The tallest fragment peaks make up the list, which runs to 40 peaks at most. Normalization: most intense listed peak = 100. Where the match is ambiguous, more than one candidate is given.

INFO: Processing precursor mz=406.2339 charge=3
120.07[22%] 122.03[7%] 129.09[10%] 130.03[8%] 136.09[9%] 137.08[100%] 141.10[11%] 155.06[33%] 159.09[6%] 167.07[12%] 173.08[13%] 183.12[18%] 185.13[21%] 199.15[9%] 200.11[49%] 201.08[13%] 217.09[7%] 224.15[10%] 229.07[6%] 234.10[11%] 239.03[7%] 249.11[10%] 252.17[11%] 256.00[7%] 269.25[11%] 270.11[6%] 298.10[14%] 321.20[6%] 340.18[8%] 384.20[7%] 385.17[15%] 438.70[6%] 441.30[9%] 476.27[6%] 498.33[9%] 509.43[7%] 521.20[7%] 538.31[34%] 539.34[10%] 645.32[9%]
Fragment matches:
| m/z | ion |
|---|---|
| 155.06 | y1 +K(+8.01) |
| 269.25 | y2 +N |
| 340.18 | y3 +A |
| 441.30 | y4 +T |
| 538.31 | y5 +P |
| 438.70 | y8 2+ +DSK(+8.01) |
| 137.08 | y1-H2O |
| 252.17 | y2-NH3 |
| 200.11 | a2 |
| 539.34 | y5 isotope |
Top hit: NILDSK(+8.01)PTANK(+8.01)
Confidence in the match: confident
Alternatives: none
Precursor mass error: +0.4 ppm
Explained intensity: 47%
Stretches of unproven order: N1-L3, D4-K6

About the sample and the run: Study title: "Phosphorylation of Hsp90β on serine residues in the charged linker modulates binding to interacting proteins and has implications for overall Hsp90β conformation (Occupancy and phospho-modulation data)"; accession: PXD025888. Material from Homo sapiens was analysed. Data were collected on Orbitrap Fusion. Fragment tolerance: 0.5 m/z.